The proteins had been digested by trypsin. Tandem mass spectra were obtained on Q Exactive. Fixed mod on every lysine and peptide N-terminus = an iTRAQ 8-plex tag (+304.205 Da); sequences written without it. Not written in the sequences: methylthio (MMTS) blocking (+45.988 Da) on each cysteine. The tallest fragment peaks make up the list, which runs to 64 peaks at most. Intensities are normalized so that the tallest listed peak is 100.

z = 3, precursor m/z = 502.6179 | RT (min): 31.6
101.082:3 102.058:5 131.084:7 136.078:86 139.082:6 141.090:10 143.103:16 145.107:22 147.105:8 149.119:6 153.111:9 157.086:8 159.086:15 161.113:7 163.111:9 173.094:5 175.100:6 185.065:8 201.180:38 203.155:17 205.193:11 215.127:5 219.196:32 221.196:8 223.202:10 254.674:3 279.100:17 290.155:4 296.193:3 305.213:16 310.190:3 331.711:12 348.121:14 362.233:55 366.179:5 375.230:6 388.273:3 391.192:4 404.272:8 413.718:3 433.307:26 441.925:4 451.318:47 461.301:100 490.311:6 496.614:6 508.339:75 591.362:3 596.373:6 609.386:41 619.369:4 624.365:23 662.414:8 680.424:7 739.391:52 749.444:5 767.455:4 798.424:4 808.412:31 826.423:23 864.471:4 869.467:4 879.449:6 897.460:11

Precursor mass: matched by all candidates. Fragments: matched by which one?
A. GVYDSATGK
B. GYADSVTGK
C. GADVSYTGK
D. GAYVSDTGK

GVYDSATGK, candidate A. Totals of matched b and y ions: 12 for A, 6 for B, 6 for C and 6 for D.

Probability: 99%
Interpreted peaks: 254.674 = y2 2+; 296.193 = y3-H2O 2+; 305.213 = intact tag; 331.711 = y4-H2O 2+; 362.233 = b1; 375.230 = y5-H2O 2+; 433.307 = a2; 451.318 = y1; 461.301 = b2; 496.614 = parent-H2O 3+; 508.339 = y2; 596.373 = a3; 609.386 = y3; 624.365 = b3; 662.414 = y4-H2O; 680.424 = y4; 739.391 = b4; 749.444 = y5-H2O; 767.455 = y5; 798.424 = a5; 808.412 = b5-H2O; 826.423 = b5; 864.471 = y6-H2O; 869.467 = a6; 879.449 = b6-H2O; 897.460 = b6